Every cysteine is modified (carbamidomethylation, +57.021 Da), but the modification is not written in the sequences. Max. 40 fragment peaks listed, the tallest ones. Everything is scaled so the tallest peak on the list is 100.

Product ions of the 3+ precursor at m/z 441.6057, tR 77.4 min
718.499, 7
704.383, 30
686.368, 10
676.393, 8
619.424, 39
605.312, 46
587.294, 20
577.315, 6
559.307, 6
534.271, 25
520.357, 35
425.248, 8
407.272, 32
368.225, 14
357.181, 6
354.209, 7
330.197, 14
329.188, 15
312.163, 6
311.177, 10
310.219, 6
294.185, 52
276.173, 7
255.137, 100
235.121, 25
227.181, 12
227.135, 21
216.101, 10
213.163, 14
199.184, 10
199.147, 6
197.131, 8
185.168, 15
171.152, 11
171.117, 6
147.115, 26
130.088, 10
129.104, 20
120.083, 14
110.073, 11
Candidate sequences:
- HPLEGAVVIIFK	0.99
Elemental formula: C64H103N15O15 | Monoisotopic mass: 1321.7758 Da | Error: +14.7 ppm | Intensity explained: 69% | Protein match: CD166 antigen (ALCAM, Q13740) | Species: Homo sapiens | Peptide ends: one end was not made by the enzyme | Order not shown by the fragments: H1-P2, L3-G5
Fragment assignments:
m/z 147.115: y1
m/z 294.185: y2
m/z 407.272: y3
m/z 520.357: y4
m/z 619.424: y5
m/z 310.219: y5²⁺
m/z 718.499: y6
m/z 235.121: b2
m/z 534.271: b5
m/z 605.312: b6
m/z 704.383: b7
m/z 129.104: y1-H2O
m/z 130.088: y1-NH3
m/z 276.173: y2-H2O
m/z 330.197: b3-H2O
m/z 587.294: b6-H2O
m/z 686.368: b7-H2O
m/z 577.315: a6
m/z 676.393: a7
m/z 171.117: internal AV
m/z 171.152: internal VV-CO
m/z 185.168: internal VI-CO
m/z 199.147: internal VV
m/z 213.163: internal VI
m/z 357.181: internal EGAV
m/z 110.073: Imm-H
m/z 120.083: Imm-F

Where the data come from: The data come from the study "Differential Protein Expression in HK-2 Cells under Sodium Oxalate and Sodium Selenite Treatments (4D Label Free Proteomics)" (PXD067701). Sampled organism(s): Homo sapiens. Proteolysis: trypsin. Note that the data were acquired on Q Exactive with HCD fragmentation.